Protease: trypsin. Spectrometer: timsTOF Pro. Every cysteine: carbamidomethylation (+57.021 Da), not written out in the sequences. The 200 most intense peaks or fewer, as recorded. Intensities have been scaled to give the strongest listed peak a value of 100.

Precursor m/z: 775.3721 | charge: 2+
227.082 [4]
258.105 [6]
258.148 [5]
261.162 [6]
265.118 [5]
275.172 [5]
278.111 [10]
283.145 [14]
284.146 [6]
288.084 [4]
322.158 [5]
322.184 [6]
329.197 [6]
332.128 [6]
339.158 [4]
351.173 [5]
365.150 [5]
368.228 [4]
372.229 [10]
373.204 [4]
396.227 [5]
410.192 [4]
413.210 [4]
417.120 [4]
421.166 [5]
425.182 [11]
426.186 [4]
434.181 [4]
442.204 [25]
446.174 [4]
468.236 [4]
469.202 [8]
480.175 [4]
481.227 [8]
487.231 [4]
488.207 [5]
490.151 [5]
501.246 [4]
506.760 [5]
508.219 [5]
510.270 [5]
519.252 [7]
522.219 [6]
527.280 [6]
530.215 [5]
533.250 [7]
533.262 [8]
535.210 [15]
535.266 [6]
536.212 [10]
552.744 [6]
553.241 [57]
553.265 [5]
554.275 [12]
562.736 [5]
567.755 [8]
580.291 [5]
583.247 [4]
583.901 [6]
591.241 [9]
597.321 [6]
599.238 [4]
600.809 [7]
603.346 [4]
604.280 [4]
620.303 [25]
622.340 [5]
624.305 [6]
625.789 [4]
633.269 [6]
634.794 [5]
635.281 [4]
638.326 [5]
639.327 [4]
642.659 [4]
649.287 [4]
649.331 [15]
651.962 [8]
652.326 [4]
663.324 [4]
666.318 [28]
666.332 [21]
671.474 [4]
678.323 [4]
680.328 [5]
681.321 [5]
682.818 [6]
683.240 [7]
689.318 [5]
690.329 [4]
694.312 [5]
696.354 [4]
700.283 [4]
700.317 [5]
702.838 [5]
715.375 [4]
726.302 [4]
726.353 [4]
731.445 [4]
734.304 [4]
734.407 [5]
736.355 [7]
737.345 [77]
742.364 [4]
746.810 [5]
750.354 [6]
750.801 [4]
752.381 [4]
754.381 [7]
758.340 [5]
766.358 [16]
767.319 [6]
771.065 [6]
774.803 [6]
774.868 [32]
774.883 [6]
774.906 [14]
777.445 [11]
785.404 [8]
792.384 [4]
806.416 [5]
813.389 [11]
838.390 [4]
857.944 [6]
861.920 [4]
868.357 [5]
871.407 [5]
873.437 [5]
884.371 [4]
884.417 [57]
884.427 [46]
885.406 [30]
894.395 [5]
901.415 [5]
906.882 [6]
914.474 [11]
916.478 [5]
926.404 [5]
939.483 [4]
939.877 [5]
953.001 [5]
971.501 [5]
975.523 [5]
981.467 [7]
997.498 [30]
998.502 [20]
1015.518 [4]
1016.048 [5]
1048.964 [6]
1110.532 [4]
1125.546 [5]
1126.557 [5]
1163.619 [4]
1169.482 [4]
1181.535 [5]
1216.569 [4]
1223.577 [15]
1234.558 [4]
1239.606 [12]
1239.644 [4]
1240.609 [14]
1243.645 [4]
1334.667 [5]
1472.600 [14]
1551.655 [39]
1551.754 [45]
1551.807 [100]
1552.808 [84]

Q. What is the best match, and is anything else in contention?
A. FYNQIFGFEEQK
Estimated confidence: almost certain

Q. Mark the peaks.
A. 275.172 is y2+; 533.262 is y4+; 680.328 is y5+; 737.345 is y6+; 884.417 is y7+; 997.498 is y8+; 1125.546 is y9+; 1239.606 is y10+; 620.303 is y10++; 425.182 is b3+; 553.241 is b4+; 666.318 is b5+; 813.389 is b6+; 258.148 is y2-NH3+; 554.275 is y9-H2O++; 649.287 is b5-NH3+; 283.145 is a2+; 638.326 is a5+; 766.358 is prec-H2O++; 284.146 is a2+ isotope; 426.186 is b3+ isotope; 639.327 is a5+ isotope; 998.502 is y8+ isotope; 1126.557 is y9+ isotope; 1240.609 is y10+ isotope

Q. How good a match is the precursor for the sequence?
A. Theory gives m/z 775.3697; the error is then +3.1 ppm.